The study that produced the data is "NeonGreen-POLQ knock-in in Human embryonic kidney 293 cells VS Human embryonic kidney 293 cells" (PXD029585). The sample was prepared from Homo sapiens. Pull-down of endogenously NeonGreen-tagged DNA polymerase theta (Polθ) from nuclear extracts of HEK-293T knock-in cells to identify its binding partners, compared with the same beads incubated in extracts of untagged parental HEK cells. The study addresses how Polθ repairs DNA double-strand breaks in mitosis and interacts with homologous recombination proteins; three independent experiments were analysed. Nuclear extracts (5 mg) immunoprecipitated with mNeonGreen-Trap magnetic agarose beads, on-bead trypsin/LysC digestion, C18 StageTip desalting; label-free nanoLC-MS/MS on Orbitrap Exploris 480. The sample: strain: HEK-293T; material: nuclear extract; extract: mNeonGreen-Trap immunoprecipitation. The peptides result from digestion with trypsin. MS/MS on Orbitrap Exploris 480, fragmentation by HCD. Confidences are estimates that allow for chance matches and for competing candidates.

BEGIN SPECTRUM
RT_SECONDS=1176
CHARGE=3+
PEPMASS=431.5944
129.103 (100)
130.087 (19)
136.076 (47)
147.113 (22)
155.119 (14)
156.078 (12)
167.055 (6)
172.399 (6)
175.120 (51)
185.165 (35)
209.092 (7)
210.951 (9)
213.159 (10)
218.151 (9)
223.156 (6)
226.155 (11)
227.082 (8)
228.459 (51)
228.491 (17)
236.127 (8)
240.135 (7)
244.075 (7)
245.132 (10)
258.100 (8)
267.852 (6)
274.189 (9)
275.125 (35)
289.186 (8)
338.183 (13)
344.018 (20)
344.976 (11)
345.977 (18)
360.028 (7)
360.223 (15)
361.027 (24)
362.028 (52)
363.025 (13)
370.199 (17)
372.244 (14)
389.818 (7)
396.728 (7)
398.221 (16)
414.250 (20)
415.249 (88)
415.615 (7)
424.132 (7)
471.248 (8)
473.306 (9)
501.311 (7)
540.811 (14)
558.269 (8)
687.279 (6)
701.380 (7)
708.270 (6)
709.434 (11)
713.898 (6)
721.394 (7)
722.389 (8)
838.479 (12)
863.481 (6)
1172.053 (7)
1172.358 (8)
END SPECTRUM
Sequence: VINKEHVLAAAK [0.99]
Modified residues: none
Formula: C58H101N17O16
Calculated mass: 1291.7612 Da
Precursor error: +0.1 ppm
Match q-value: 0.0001
Species: Homo sapiens
Observed mass: 1291.761 Da
Order not shown by the fragments: V1-I2, N3-K4
Ion assignments: 129.103: y1-H2O | 130.087: y1-NH3 | 147.113: y1 | 185.165: a2 | 213.159: b2 | 218.151: y2 | 289.186: y3 | 360.223: y4 | 473.306: y5 | 540.811: y10^2 | 709.434: y7 | 721.394: b6 | 838.479: y8